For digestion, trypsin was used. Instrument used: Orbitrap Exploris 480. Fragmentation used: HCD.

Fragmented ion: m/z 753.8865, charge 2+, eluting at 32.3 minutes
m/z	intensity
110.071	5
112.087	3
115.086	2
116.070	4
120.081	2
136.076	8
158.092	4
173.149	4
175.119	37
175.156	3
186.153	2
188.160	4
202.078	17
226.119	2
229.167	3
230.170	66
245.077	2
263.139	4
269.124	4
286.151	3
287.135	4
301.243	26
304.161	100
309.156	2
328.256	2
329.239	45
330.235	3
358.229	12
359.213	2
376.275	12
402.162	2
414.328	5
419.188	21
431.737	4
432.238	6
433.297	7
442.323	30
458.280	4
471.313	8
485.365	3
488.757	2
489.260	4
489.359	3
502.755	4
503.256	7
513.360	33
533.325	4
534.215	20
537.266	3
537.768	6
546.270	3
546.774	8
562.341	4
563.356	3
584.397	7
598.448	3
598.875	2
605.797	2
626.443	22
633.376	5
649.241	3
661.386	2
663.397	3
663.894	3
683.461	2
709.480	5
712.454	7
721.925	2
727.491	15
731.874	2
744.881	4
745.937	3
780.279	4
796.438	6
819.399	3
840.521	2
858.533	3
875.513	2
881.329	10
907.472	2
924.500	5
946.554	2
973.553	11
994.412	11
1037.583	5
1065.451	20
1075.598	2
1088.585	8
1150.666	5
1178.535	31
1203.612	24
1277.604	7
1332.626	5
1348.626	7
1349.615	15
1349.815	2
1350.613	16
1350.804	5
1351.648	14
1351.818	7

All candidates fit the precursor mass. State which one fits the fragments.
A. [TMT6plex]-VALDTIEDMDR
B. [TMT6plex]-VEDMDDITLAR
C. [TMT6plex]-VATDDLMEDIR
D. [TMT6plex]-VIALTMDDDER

D, [TMT6plex]-VIALTMDDDER.

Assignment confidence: firm
Assignments: Imm-R-NH3 112.087; y1-NH3 158.092; y1 175.119; tag ion 230.170; DE internal 245.077; y2-H2O 286.151; y2-NH3 287.135; a1 301.243; y2 304.161; b1 329.239; y3-NH3 402.162; a2 414.328; y3 419.188; b2 442.323; a3 485.365; b3 513.360; y4 534.215; a4 598.448; b4 626.443; y5 649.241; b5-H2O 709.480; b5 727.491; precursor-H2O++ 744.881; y6 780.279; b6-H2O 840.521; b6 858.533; y7 881.329; b7 973.553; y8 994.412; y9 1065.451; b8 1088.585; y10 1178.535; b9 1203.612